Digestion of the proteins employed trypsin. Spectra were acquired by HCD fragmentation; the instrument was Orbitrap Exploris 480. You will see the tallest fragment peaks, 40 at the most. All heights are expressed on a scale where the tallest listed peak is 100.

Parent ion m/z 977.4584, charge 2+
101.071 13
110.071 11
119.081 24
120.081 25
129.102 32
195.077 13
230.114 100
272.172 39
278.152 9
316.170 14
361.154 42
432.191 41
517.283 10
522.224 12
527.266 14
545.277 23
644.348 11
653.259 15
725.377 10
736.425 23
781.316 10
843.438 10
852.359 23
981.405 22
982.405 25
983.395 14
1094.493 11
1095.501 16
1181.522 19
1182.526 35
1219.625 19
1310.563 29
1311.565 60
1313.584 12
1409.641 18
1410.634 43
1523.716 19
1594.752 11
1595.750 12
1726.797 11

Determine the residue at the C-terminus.
K, that is, lysine.

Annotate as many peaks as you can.
278.152 -> y2; 522.224 -> y4; 653.259 -> y5; 781.316 -> y6; 852.359 -> y7; 981.405 -> y8; 1094.493 -> y9; 1181.522 -> y10; 1310.563 -> y11; 1409.641 -> y12; 230.114 -> b2; 361.154 -> b3; 432.191 -> b4; 545.277 -> b5; 644.348 -> b6; 129.102 -> y1-H2O; 527.266 -> b5-H2O; 517.283 -> a5; 316.170 -> int. MAL; 101.071 -> imm Q; 982.405 -> y8 M+1

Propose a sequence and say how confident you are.
TQMALVESIEAQMDEMK [0.99]